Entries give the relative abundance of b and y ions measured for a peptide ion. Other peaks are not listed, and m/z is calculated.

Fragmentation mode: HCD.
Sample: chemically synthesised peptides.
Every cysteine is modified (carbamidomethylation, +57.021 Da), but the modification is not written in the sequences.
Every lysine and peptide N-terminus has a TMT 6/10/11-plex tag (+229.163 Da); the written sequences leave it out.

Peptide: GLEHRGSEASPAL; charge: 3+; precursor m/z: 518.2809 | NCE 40
132.102;35 [y(1)]
203.139;6 [y(2)]
287.192;5 [b(1)]
300.192;23 [y(3)]
333.692;3 [b(4)^2+]
400.276;8 [b(2)]
411.743;11 [b(5)^2+]
483.770;6 [b(7)^2+]
529.318;31 [b(3)]
548.291;100 [b(8)^2+]
583.809;71 [b(9)^2+]
627.325;98 [b(10)^2+]
666.377;6 [b(4)]
675.852;16 [b(11)^2+]
711.370;10 [b(12)^2+]

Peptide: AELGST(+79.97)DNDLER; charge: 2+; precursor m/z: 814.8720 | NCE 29
175.119;54 [y(1)]
301.207;36 [b(1)]
304.162;13 [y(2)]
417.246;100 [y(3)]
430.250;63 [b(2)]
532.273;7 [y(4)]
543.334;38 [b(3)]
600.355;27 [b(4)]
646.315;99 [y(5)]
687.387;18 [b(5)]
761.342;63 [y(6)]
983.428;26 [b(7)]
1086.410;11 [y(9)]
1199.494;8 [y(10)]
1212.498;23 [b(9)]
1454.625;11 [b(11)]

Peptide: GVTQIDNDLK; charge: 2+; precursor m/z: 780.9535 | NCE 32
287.192;19 [b(1)]
376.276;38 [y(1)]
386.260;38 [b(2)]
487.308;19 [b(3)]
489.360;100 [y(2)]
604.387;12 [y(3)]
615.366;31 [b(4)]
718.430;44 [y(4)]
728.450;19 [b(5)]
833.457;25 [y(5)]
843.477;50 [b(6)]
946.541;12 [y(6)]
957.520;6 [b(7)]
1072.547;56 [b(8)]
1074.599;12 [y(7)]
1175.647;19 [y(8)]
1185.631;6 [b(9)]

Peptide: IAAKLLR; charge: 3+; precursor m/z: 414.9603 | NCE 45
175.119;100 [y(1)]
288.203;10 [y(2)]
343.254;32 [b(1)]
401.287;9 [y(3)]
414.291;48 [b(2)]
415.295;11 [y(5)^2+]
421.797;50 [b(4)^2+]
450.813;6 [y(6)^2+]
478.339;4 [b(5)^2+]
485.328;29 [b(3)]
758.545;1 [y(4)]
829.582;2 [y(5)]
900.619;6 [y(6)]

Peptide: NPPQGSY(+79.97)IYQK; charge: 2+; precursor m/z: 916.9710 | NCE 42
344.213;100 [b(1)]
376.276;50 [y(1)]
441.266;18 [b(2)]
504.334;32 [y(2)]
666.377;7 [b(4)]
667.398;42 [y(3)]
696.842;5 [y(9)^2+]
723.399;3 [b(5)]
745.368;7 [y(10)^2+]
780.482;13 [y(4)]
810.431;4 [b(6)]
1023.511;5 [y(5)]
1110.543;4 [y(6)]
1167.565;11 [y(7)]
1392.676;6 [y(9)]
1489.729;3 [y(10)]

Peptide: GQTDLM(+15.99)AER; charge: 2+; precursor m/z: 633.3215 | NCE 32
175.119;42 [y(1)]
287.192;7 [b(1)]
304.162;3 [y(2)]
375.199;5 [y(3)]
415.250;8 [b(2)]
516.298;6 [b(3)]
631.325;100 [b(4)]
635.318;34 [y(5)]
744.409;23 [b(5)]
750.345;2 [y(6)]
851.393;4 [y(7)]
891.444;12 [b(6)]
962.481;5 [b(7)]
979.451;2 [y(8)]
1091.524;16 [b(8)]

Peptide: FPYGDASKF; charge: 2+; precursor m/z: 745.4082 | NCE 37
377.239;62 [b(1)]
474.291;3 [b(2)]
523.344;11 [y(2)]
557.293;4 [y(8)^2+]
610.376;17 [y(3)]
637.355;4 [b(3)]
662.869;4 [b(8)^2+]
681.413;43 [y(4)]
694.376;3 [b(4)]
796.440;7 [y(5)]
809.403;24 [b(5)]
853.462;27 [y(6)]
880.440;6 [b(6)]
967.472;5 [b(7)]
1016.525;16 [y(7)]
1113.578;100 [y(8)]

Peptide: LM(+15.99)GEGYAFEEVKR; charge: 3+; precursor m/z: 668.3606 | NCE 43
175.119;100 [y(1)]
266.692;5 [y(2)^2+]
316.226;32 [y(3)^2+]
343.254;76 [b(1)]
380.748;40 [y(4)^2+]
445.269;5 [y(5)^2+]
490.290;6 [b(2)]
518.803;13 [y(6)^2+]
532.377;6 [y(2)]
547.311;4 [b(3)]
554.322;14 [y(7)^2+]
631.445;10 [y(3)]
635.853;6 [y(8)^2+]
664.364;23 [y(9)^2+]
676.354;5 [b(4)]
728.885;5 [y(10)^2+]
733.375;14 [b(5)]
757.396;22 [y(11)^2+]
760.488;10 [y(4)]
889.530;9 [y(5)]
896.439;6 [b(6)]
967.476;5 [b(7)]
1036.599;12 [y(6)]
1107.636;14 [y(7)]
1327.721;6 [y(9)]

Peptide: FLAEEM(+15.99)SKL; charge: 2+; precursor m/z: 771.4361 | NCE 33
377.239;100 [b(1)]
489.360;31 [y(2)]
490.323;82 [b(2)]
561.360;51 [b(3)]
576.392;33 [y(3)]
690.402;57 [b(4)]
705.889;46 [b(8)^2+]
723.427;17 [y(4)]
819.445;38 [b(5)]
852.470;16 [y(5)]
966.480;4 [b(6)]
981.512;16 [y(6)]
1052.550;25 [y(7)]
1165.634;23 [y(8)]

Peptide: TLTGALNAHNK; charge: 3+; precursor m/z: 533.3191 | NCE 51
314.192;6 [y(3)^2+]
331.218;51 [b(1)]
376.276;39 [y(1)]
444.302;36 [b(2)]
490.319;61 [y(2)]
545.350;36 [b(3)]
602.371;100 [b(4)]
627.378;9 [y(3)]
673.408;73 [b(5)]
698.415;4 [y(4)]
786.492;15 [b(6)]
900.535;8 [b(7)]